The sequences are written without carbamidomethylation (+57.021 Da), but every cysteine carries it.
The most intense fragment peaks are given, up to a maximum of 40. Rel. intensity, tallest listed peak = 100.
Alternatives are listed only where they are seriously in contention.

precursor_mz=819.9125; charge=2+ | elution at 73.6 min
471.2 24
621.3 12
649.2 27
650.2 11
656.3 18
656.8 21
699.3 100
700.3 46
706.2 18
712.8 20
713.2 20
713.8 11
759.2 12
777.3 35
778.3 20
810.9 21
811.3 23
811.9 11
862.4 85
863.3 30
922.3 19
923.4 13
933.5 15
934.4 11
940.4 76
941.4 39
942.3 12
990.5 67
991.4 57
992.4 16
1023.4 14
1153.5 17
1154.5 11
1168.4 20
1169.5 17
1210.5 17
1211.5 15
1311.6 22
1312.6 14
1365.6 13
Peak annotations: 471.2 (y5), 699.3 (y7), 862.4 (y8), 933.5 (y9), 990.5 (y10), 1153.5 (y11), 1210.5 (y12), 1311.6 (y13), 656.8 (y13 2+), 712.8 (y14 2+), 649.2 (b6), 706.2 (b7), 777.3 (b8), 940.4 (b9), 1168.4 (b11), 922.3 (b9-H2O), 621.3 (a6), 810.9 (precursor-H2O 2+), 650.2 (b6 M+1), 700.3 (y7 M+1), 778.3 (b8 M+1), 863.3 (y8 M+1), 923.4 (b9-H2O M+1), 934.4 (y9 M+1), 941.4 (b9 M+1), 1154.5 (y11 M+1), 1169.5 (b11 M+1), 1211.5 (y12 M+1), 1312.6 (y13 M+1)
Match: DVITGYGAYPMPVGAK
Posterior probability: 0.99
PTMs: none
Precursor error: -1.1 ppm
Matched intensity: 80%
Bonds covered: 9 of 15
Measured neutral mass: 1637.810 Da
Order taken from the database: D1-V2, P10-M11, P12-K16

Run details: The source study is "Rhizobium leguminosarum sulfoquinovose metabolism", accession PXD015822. The sample originates from Rhizobium cf. leguminosarum. The sample: material: whole cell lysate; treatment: sulfoquinovose. Digestion was done with trypsin. For these measurements the instrument was LTQ Orbitrap Elite and fragmentation was done by CID. Low-resolution MS/MS; allow 0.5 m/z on fragment masses.